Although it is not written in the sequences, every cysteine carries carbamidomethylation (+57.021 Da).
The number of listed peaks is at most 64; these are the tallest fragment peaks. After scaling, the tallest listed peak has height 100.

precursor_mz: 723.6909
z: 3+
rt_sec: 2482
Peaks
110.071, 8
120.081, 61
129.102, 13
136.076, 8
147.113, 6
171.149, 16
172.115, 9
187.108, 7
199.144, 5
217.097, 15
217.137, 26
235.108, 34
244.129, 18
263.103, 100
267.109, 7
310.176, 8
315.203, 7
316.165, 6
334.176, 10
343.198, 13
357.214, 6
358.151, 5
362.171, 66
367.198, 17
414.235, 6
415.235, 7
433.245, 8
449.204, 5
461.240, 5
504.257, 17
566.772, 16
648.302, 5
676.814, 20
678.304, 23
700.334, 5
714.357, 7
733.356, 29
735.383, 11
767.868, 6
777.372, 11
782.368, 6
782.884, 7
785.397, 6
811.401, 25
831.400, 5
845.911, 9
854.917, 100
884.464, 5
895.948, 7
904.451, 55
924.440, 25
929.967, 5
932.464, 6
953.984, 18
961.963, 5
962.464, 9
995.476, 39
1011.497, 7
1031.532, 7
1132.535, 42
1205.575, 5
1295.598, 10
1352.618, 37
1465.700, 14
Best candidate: FDVVSGIIGYHAFVCHGYK, 99%
Modified residues: only the fixed ones
Precursor mass error: -0.2 ppm
Share of listed intensity explained: 59%
Bond coverage: 10 of 18
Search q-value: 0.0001
Neutral mass: 2168.051 Da
Matched peaks: Imm-H (110.071); Imm-F (120.081); y1-H2O (129.102); Imm-Y (136.076); y1 (147.113); internal VV-CO (171.149); internal VS (187.108); internal VV (199.144); a2 (235.108); internal VSG (244.129); b2 (263.103); y2 (310.176); a3 (334.176); internal VVSG (343.198); internal VSGI (357.214); internal GYH (358.151); b3 (362.171); y3 (367.198); a4 (433.245); b4 (461.240); y4 (504.257); y13²⁺ (782.884); y14²⁺ (811.401); y15-H2O²⁺ (845.911); y15²⁺ (854.917); y16²⁺ (904.451); y17²⁺ (953.984); y18²⁺ (1011.497)

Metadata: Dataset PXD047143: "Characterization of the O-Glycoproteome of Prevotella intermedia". The specimen is from Prevotella intermedia ATCC 25611 = DSM 20706. Protein cleavage by trypsin. The instrument was Orbitrap Fusion Lumos.